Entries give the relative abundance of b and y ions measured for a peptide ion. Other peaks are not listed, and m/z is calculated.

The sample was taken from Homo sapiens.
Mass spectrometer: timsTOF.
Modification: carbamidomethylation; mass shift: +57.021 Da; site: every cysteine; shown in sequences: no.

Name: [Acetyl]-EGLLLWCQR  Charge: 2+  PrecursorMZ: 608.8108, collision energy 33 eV
229.08=20 [b2]
303.18=7 [y2]
342.17=26 [b3]
455.25=19 [b4]
463.21=20 [y3]
568.33=16 [b5]
649.29=100 [y4]
762.37=59 [y5]
875.46=22 [y6]
988.54=13 [y7]
1045.56=23 [y8]

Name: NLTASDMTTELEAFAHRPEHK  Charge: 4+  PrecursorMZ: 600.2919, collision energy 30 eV
284.17=65 [y2]
400.22=32 [b4]
487.25=39 [b5]
510.27=39 [y4]
511.27=94 [y8^2+]
546.79=72 [y9^2+]
602.28=44 [b6]
611.31=100 [y10^2+]
666.37=43 [y5]
667.85=90 [y11^2+]
732.37=79 [y12^2+]
733.32=34 [b7]
782.90=63 [y13^2+]
803.43=35 [y6]
833.42=32 [y14^2+]
874.46=40 [y7]
898.94=52 [y15^2+]
956.45=45 [y16^2+]
999.97=77 [y17^2+]
1021.53=45 [y8]
1035.49=63 [y18^2+]
1092.57=52 [y9]

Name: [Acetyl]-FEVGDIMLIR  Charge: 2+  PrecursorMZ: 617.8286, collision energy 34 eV
288.20=36 [y2]
319.13=100 [b2]
401.29=45 [y3]
418.20=29 [b3]
532.33=35 [y4]
590.25=50 [b5]
645.41=63 [y5]
703.33=33 [b6]
760.44=47 [y6]
817.46=39 [y7]
916.53=36 [y8]
1045.57=25 [y9]

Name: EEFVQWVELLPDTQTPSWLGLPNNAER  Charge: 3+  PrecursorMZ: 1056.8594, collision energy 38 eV
406.16=65 [b3]
585.31=100 [y10^2+]
633.29=37 [b5]
677.35=62 [y12^2+]
700.34=92 [y6]
727.87=88 [y13^2+]
813.42=96 [y7]
819.37=41 [b6]
870.44=81 [y8]
918.44=92 [b7]
948.47=96 [y17^2+]
983.53=73 [y9]
1005.01=81 [y18^2+]
1047.48=29 [b8]
1061.55=63 [y19^2+]
1126.07=53 [y20^2+]
1160.56=93 [b9]
1169.61=37 [y10]
1256.64=61 [y11]
1268.65=58 [y22^2+]
1273.65=77 [b10]
1353.69=31 [y12]
1382.21=79 [y24^2+]

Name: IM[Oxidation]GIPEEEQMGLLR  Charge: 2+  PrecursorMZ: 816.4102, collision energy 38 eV
261.13=90 [b2]
288.20=23 [y2]
318.15=100 [b3]
401.29=15 [y3]
431.23=71 [b4]
458.31=26 [y4]
528.29=32 [b5]
589.35=14 [y5]
657.33=23 [b6]
717.41=8 [y6]
846.45=8 [y7]
915.41=20 [b8]
975.49=13 [y8]
1043.47=25 [b9]
1104.54=16 [y9]
1174.51=9 [b10]
1201.59=17 [y10]
1314.67=11 [y11]
1344.62=11 [b12]
1371.69=11 [y12]
1518.73=15 [y13]

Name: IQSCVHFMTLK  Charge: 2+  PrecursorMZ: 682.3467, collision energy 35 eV
242.15=73 [b2]
329.18=40 [b3]
361.24=49 [y3]
489.21=31 [b4]
492.29=69 [y4]
588.28=34 [b5]
639.35=84 [y5]
725.34=20 [b6]
776.41=29 [y6]
872.41=43 [b7]
875.48=24 [y7]
1003.45=42 [b8]
1035.51=34 [y8]
1104.50=46 [b9]
1122.54=100 [y9]
1217.58=30 [b10]
1250.60=30 [y10]

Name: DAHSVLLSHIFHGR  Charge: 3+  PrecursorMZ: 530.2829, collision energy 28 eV
324.13=30 [b3]
369.20=18 [y3]
383.71=44 [y6^2+]
411.16=42 [b4]
427.23=18 [y7^2+]
480.75=100 [b9^2+]
483.77=33 [y8^2+]
510.23=11 [b5]
516.27=82 [y4]
540.31=23 [y9^2+]
589.84=30 [y10^2+]
623.31=10 [b6]
629.35=31 [y5]
633.36=41 [y11^2+]
701.89=22 [y12^2+]
736.40=28 [b7]
766.41=18 [y6]
823.43=17 [b8]
853.44=15 [y7]
960.49=31 [b9]
966.53=14 [y8]
1178.68=28 [y10]
1265.71=11 [y11]

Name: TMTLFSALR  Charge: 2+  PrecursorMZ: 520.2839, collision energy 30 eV
233.10=16 [b2]
334.14=16 [b3]
359.24=12 [y3]
446.27=33 [y4]
593.34=51 [y5]
706.42=19 [y6]
807.47=100 [y7]
938.51=16 [y8]

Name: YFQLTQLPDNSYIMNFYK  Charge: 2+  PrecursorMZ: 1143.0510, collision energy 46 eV
439.20=100 [b3]
552.28=44 [b4]
571.29=66 [y4]
653.33=37 [b5]
702.33=31 [y5]
781.39=64 [b6]
894.47=86 [b7]
1106.55=45 [b9]
1391.63=75 [y11]
1504.71=42 [y12]